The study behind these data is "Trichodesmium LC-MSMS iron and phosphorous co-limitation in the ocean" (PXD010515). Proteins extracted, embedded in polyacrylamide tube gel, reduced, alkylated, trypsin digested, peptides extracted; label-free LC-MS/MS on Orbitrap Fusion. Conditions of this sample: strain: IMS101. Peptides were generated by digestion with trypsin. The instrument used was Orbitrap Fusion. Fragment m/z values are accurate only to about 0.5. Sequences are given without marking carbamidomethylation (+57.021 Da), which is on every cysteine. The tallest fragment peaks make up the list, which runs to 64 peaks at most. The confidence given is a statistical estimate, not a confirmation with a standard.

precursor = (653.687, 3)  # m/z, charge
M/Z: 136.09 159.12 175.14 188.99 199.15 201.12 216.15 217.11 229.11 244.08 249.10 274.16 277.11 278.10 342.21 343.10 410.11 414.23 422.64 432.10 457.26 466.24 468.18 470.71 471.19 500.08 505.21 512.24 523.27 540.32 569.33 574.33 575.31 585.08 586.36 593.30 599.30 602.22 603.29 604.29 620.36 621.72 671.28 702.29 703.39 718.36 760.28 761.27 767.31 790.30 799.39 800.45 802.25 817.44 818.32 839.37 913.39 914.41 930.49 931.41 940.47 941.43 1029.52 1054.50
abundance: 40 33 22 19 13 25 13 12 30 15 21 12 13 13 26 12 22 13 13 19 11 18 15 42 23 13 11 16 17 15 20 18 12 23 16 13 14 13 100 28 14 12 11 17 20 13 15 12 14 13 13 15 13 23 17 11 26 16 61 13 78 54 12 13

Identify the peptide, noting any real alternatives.
QLQGIYNLVNNVPMISR (prob. 99%)

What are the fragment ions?
175.14 y1 | 603.29 y5 | 540.32 b5 | 703.39 b6 | 817.44 b7 | 586.36 y5-NH3 | 523.27 b5-NH3 | 718.36 b13-H2O++ | 342.21 a3 | 466.24 y8++ or b8++ | 799.39 b7-H2O or y7-NH3 | 930.49 y8 or b8 | 1029.52 y9 or b9 | 136.09 immonium Y | 604.29 y5 M+1

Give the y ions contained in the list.
y1 and y5.